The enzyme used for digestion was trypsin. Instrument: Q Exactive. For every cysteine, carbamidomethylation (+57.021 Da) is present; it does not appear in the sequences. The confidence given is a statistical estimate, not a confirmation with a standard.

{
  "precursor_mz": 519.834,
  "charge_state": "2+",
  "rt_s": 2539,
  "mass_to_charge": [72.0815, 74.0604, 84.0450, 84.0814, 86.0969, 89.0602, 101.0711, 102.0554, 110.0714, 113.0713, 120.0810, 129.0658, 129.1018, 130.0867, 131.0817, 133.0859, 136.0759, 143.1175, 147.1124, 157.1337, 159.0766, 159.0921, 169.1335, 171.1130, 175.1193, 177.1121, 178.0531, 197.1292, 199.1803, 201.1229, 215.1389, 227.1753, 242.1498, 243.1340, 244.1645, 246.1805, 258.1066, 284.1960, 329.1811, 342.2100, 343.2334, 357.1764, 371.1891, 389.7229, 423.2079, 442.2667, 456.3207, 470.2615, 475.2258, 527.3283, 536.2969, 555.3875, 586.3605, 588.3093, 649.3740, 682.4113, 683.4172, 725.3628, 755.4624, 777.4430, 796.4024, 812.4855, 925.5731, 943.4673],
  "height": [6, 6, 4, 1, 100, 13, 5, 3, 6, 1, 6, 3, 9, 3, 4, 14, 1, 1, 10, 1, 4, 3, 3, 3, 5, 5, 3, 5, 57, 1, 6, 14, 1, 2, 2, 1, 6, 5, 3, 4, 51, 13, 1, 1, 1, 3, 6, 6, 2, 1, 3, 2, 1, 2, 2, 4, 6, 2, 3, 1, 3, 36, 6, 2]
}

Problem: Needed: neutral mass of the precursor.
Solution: 1037.653 Da, which is the difference m/z − 1.00728 multiplied by 2.

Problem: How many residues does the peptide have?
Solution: 10 residues in total.

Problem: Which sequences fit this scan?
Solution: LLGAEVIPVK, probability 99%

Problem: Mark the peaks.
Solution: 86.0969 is L/I immonium, 199.1803 is a2, 343.2334 is y3, 812.4855 is y8, 227.1753 is b2, 357.1764 is internal GAEV, 147.1124 is y1, 129.1018 is y1-H2O, 72.0815 is V immonium, 258.1066 is internal GAE, 925.5731 is y9, 456.3207 is y4, 197.1292 is internal PV, 284.1960 is b3, 101.0711 is internal GA-CO, 84.0450 is E-H2O immonium, 169.1335 is internal PV-CO, 130.0867 is y1-NH3, 102.0554 is E immonium, 755.4624 is y7, 171.1130 is internal LG, 129.0658 is internal GA, 555.3875 is y5, 84.0814 is K-NH3 immonium, 371.1891 is internal LGAE, 246.1805 is y2, 143.1175 is internal LG-CO, 242.1498 is internal LGA

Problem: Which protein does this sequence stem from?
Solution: Tryptophan synthase beta chain (trpB, A0A9R0U7N5), residues 159 to 168.

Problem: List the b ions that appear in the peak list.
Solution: b2 and b3.

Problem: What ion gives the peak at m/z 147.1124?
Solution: The peak at m/z 147.1124 is the ion y1, which here means the last residue (K), charge 1+.